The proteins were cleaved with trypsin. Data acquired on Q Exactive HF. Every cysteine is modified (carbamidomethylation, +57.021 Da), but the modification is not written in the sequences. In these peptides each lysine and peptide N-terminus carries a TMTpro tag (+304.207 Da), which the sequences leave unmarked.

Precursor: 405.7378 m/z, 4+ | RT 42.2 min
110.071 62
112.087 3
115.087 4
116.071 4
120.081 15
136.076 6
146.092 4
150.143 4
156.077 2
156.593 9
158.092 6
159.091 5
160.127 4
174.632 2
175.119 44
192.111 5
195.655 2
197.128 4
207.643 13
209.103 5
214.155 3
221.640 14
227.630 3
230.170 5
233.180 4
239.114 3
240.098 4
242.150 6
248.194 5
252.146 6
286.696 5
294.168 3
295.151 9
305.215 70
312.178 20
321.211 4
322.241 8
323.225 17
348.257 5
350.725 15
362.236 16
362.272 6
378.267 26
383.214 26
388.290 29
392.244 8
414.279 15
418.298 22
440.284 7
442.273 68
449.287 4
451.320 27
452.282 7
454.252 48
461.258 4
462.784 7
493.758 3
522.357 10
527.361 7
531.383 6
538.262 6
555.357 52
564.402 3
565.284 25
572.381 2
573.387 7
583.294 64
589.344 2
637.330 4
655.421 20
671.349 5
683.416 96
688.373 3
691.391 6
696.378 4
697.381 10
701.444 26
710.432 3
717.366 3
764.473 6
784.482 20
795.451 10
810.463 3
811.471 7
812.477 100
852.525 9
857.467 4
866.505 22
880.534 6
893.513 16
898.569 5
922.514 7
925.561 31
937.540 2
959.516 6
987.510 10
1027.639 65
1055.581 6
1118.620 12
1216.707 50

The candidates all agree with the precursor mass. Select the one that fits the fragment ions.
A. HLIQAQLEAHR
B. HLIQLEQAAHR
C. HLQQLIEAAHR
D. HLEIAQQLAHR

C, peptide HLQQLIEAAHR. Match counts for b and y ions: 8 for A, 10 for B, 15 for C and 8 for D.

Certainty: confident
Ion assignments: 175.119 is y1 | 312.178 is y2 | 156.593 is y2 2+ | 383.214 is y3 | 192.111 is y3 2+ | 454.252 is y4 | 227.630 is y4 2+ | 583.294 is y5 | 696.378 is y6 | 442.273 is b1 | 221.640 is b1 2+ | 555.357 is b2 | 683.416 is b3 | 811.471 is b4 | 462.784 is b5 2+ | 158.092 is y1-NH3 | 294.168 is y2-H2O | 295.151 is y2-NH3 | 565.284 is y5-H2O | 414.279 is a1 | 527.361 is a2 | 655.421 is a3 | 209.103 is internal-AH | 214.155 is internal-LQ-CO | 242.150 is internal-LQ | 110.071 is imm. H | 112.087 is imm. R-NH3 | 305.215 is tag ion